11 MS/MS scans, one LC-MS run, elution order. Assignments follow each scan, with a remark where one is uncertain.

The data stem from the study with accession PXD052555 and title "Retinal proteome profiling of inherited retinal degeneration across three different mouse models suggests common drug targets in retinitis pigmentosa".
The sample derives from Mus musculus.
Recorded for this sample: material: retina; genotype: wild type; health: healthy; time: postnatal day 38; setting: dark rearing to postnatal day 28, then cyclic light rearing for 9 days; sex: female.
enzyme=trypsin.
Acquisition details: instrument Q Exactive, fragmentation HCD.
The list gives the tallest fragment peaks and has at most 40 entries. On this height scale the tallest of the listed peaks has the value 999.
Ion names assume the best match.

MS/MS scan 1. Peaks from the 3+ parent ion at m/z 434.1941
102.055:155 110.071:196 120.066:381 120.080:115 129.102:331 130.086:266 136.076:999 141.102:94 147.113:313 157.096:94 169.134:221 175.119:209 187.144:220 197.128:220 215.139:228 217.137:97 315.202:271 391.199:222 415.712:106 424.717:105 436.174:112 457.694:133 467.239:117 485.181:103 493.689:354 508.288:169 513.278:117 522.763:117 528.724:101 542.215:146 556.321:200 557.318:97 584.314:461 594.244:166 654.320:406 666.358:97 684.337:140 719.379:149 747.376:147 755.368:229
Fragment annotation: {"y(1) +K": 147.11, "y(3) +PA": 315.20, "y(9)++": 528.72, "y(10)++ +M": 594.24, "b(7)++": 436.17, "b(8)++ +D": 493.69, "b(9)++ +P": 542.22, "y(1)-H2O": 129.10, "y(1)-NH3": 130.09, "b(8)-NH3++": 485.18, "a(2)": 217.14, "immonium H": 110.07}
Rank 1: LMHPQPEDPAK with a calcium ion in place of two protons (+37.947 Da) (unlocalised)
ID confidence: 90%

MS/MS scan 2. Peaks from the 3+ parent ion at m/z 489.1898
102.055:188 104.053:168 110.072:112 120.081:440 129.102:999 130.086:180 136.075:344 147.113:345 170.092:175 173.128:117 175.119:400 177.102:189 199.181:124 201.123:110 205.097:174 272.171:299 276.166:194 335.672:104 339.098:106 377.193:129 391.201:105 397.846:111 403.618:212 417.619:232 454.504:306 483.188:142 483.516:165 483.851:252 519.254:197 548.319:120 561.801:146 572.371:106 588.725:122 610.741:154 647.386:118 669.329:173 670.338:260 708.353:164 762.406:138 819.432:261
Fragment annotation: {"y(1) +R": 175.12, "y(2) +T": 276.17, "y(4) +NE": 519.25, "y(9)++": 610.74, "precursor-H2O+++": 483.19, "precursor-NH3+++": 483.52, "immonium E": 102.06, "immonium M": 104.05, "immonium Y": 136.08, "precursor-NH3+++ 13C": 483.85}
Rank 1: NMYEEEINETR + a calcium ion in place of two protons (+37.947 Da) (site open)
ID confidence: 40%

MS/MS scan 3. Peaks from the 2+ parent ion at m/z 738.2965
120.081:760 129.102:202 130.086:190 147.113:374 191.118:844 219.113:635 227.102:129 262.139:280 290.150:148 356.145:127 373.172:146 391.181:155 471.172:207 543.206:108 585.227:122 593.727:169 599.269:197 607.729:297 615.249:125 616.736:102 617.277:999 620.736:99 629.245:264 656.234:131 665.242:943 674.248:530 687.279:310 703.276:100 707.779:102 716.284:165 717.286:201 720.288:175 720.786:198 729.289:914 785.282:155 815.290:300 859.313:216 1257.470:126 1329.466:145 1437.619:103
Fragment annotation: {"y(1) +K": 147.11, "y(2) +D": 262.14, "y(3) +E": 391.18, "y(5) +PE": 617.28, "y(10)++": 593.73, "y(11) +A": 1257.47, "y(11)++": 629.25, "b(2) +AF": 219.11, "b(3) +A": 290.15, "b(8)": 859.31, "b(12)": 1329.47, "y(1)-H2O": 129.10, "y(1)-NH3": 130.09, "y(3)-H2O": 373.17, "y(5)-H2O": 599.27, "y(11)-NH3++": 620.74, "a(2)": 191.12, "precursor-H2O++": 729.29, "PE internal": 227.10, "PEE internal": 356.15, "DPEE internal": 471.17, "immonium F": 120.08}
Rank 1: AFASDITDPEEDK and a calcium ion in place of two protons (+37.947 Da), position not fixed by the fragments
ID confidence: 90%

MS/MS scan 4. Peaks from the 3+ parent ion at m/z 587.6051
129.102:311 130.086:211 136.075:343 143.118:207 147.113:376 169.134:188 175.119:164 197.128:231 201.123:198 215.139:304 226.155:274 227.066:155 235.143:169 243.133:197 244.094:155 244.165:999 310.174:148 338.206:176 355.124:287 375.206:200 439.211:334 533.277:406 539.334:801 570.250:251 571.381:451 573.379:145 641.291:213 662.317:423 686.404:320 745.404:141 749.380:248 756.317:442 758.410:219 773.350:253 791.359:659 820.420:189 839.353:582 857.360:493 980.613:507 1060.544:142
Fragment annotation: {"y(1) +K": 147.11, "y(2) +P": 244.17, "y(3) +M": 375.21, "y(5) +GT": 533.28, "y(6) +E": 662.32, "y(7) +E": 791.36, "b(3) +[Carbamidomethyl]-LMH": 439.21, "b(4) +M": 570.25, "b(5) +A": 641.29, "b(6) +D": 756.32, "b(7) +T": 857.36, "y(1)-H2O": 129.10, "y(1)-NH3": 130.09, "y(2)-H2O": 226.16, "y(7)-H2O": 773.35, "b(7)-H2O": 839.35, "a(1)": 143.12, "TI-H2O internal": 197.13, "TI internal": 215.14, "IE internal": 243.13}
Rank 1: [Carbamidomethyl]-LMHMADTIEEGTMPK
ID confidence: 55%
Lower-ranked matches: LMH[Carbamidomethyl]MADTIEEGTMPK (confidence 15%)

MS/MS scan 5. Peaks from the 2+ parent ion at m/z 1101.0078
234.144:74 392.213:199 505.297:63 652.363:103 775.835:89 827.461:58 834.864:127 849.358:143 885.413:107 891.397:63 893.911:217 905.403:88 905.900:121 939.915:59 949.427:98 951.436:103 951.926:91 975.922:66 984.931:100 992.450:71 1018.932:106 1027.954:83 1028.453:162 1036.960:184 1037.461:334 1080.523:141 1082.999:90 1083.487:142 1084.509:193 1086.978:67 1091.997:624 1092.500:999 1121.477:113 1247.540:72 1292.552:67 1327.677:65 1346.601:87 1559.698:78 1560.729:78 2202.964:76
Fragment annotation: {"y(2) +SK": 234.14, "y(4) +SA": 392.21, "y(5) +I": 505.30, "y(6) +F": 652.36, "y(10)": 1080.52, "y(11) +E[Cation:K]": 1247.54, "y(12) +V": 1346.60, "y(14) +NV": 1559.70, "y(16)++ +NI": 893.91, "y(17)++ +D": 951.44, "b(10)": 1121.48, "b(12) +GN": 1292.55, "y(16)-NH3++": 885.41, "precursor-H2O++": 1092.00, "precursor-NH3++": 1092.50}
Rank 1: LGEDNINVVEGNEQFISASK and a potassium ion in place of a proton (+37.956 Da), position not fixed by the fragments
ID confidence: 90%

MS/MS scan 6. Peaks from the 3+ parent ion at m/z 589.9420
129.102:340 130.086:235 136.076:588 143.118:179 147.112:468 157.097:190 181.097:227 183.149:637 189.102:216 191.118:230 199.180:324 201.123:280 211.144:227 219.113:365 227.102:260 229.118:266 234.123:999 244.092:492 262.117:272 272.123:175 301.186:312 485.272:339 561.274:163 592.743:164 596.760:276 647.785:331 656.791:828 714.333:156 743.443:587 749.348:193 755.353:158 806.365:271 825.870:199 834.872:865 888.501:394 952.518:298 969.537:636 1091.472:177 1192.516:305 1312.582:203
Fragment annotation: {"y(1) +K": 147.11, "y(3) +PG": 301.19, "y(12)": 1312.58, "y(12)++": 656.79, "y(15)++ +DAI": 806.37, "y(16)++ +G": 834.87, "b(2) +VG": 157.10, "b(3) +D": 272.12, "y(1)-NH3": 130.09, "y(12)-H2O++": 647.79, "y(16)-H2O++": 825.87, "a(2)": 129.10, "GDA internal": 244.09}
Rank 1: VGDAIPSVEVFEGEPGK + a calcium ion in place of two protons (+37.947 Da) (site open)
ID confidence: 40%

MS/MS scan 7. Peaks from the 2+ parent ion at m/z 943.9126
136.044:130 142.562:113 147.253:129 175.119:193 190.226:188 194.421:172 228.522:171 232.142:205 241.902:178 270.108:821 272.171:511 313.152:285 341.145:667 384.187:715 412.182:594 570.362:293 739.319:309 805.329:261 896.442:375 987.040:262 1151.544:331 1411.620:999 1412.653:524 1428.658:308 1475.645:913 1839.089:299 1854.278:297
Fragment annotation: {"y(1) +R": 175.12, "y(2) +P": 272.17, "y(6)": 896.44, "y(11)": 1475.65, "b(3) +PGD": 270.11, "b(4) +A": 341.15, "b(5) +A": 412.18, "a(4)": 313.15, "a(5)": 384.19}
Rank 1: PGDAAPM[Oxidation]GYDFWYQPR
ID confidence: 70%
Lower-ranked matches: PGDAAP[Oxidation]MGYDFWYQPR (confidence 20%)

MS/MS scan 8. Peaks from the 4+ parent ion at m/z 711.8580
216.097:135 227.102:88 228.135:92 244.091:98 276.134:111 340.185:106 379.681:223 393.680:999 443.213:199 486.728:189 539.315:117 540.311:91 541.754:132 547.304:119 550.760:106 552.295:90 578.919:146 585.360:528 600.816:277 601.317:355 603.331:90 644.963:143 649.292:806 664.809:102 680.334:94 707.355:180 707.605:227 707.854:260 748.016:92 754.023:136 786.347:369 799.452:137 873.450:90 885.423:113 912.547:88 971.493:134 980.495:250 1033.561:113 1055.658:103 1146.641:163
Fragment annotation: {"y(5)": 585.36, "y(7) +VD": 799.45, "y(8) +L": 912.55, "y(18)++": 980.50, "b(5)": 649.29, "b(6) +H": 786.35, "b(6)++": 393.68, "b(7) +V": 885.42, "b(7)++": 443.21, "b(8)++ +S": 486.73, "b(9)++ +Q": 550.76, "b(11)++ +VE": 664.81, "b(15)+++": 578.92, "b(17)+++ +VV": 644.96, "b(20)+++ +LVD": 754.02, "y(18)-H2O++": 971.49, "b(9)-H2O++": 541.75, "precursor-H2O++++": 707.36, "precursor-NH3++++": 707.61, "SQ internal": 216.10, "EP internal": 227.10, "QV internal": 228.14, "PEL internal": 340.19, "precursor-NH3++++ 13C": 707.85}
Rank 1: RDYVDHVSQVEPVDGVVLVDPELVK, carrying a calcium ion in place of two protons (+37.947 Da) at an undetermined site
ID confidence: 40%

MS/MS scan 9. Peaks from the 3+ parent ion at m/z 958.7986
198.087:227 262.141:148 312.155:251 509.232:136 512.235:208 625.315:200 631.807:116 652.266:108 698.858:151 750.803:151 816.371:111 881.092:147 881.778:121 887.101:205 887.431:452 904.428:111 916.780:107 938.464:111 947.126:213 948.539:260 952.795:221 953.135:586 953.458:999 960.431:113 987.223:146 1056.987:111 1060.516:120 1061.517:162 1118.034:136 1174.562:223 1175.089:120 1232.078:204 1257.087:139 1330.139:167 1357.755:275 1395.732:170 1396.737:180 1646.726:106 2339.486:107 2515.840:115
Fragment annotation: {"y(2) +DK": 262.14, "y(4) +SY": 512.24, "y(5) +I": 625.32, "y(8) +PLL": 948.54, "y(12)": 1357.76, "y(19)++": 1060.52, "y(20)++ +D": 1118.03, "y(21)++ +I": 1174.56, "y(22)++ +D": 1232.08, "y(24)++ +PV": 1330.14, "y(24)+++": 887.10, "b(2)-H2O": 198.09, "b(5)-H2O": 509.23, "b(14)-NH3++": 750.80, "precursor-H2O+++": 952.80, "precursor-NH3+++": 953.14, "PVD internal": 312.16, "y(24)+++ 13C": 887.43}
Rank 1: QSPVDIDTATAQHDPALQPLLISYDK, carrying a calcium ion in place of two protons (+37.947 Da) at an undetermined site
ID confidence: 40%

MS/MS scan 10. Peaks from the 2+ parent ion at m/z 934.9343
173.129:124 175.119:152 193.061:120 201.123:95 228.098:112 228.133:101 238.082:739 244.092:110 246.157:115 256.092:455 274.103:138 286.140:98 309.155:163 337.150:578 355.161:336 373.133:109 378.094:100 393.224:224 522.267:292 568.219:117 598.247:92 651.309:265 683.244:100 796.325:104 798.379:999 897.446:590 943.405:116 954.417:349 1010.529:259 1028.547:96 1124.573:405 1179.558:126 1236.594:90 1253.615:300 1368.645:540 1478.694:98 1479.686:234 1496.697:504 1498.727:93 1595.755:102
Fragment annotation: {"y(1) +R": 175.12, "y(2) +A": 246.16, "y(3) +F": 393.22, "y(4) +E": 522.27, "y(5) +E": 651.31, "y(6) +F": 798.38, "y(7) +V": 897.45, "y(8) +L": 1010.53, "y(9) +N": 1124.57, "y(10) +E": 1253.62, "y(11) +D": 1368.65, "y(12) +Q": 1496.70, "y(13) +V": 1595.76, "b(2) +[Carbamidomethyl]-ES": 274.10, "y(10)-NH3": 1236.59, "y(12)-H2O": 1478.69, "y(12)-NH3": 1479.69, "b(2)-H2O": 256.09, "b(3)-H2O": 355.16, "b(5)-H2O": 598.25, "b(8)-H2O": 954.42, "VQ internal": 228.13, "QD internal": 244.09, "QDE internal": 373.13}
Rank 1: [Carbamidomethyl]-ESVQDENLVFEEFAR
ID confidence: 60%
Lower-ranked matches: E[Carbamidomethyl]SVQDENLVFEEFAR (confidence 10%)

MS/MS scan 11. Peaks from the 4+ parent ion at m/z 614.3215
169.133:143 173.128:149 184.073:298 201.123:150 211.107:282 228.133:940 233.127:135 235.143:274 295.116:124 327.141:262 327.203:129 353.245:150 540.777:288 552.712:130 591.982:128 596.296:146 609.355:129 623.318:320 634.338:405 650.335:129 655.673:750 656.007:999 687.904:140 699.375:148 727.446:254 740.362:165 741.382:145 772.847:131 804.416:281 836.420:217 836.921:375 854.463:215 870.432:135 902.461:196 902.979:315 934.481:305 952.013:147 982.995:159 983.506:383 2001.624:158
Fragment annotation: {"y(15)++": 836.42, "y(17)++ +PV": 934.48, "b(2) +VQ": 228.13, "b(3) +V": 327.20, "y(15)-CH4SO++": 804.42, "b(2)-NH3": 211.11, "y(15)++ 13C": 836.92}
Rank 1: VQVYPPVGAM[Oxidation]SVLTQLQESLLK plus a calcium ion in place of two protons (+37.947 Da), site not determined
ID confidence: 35%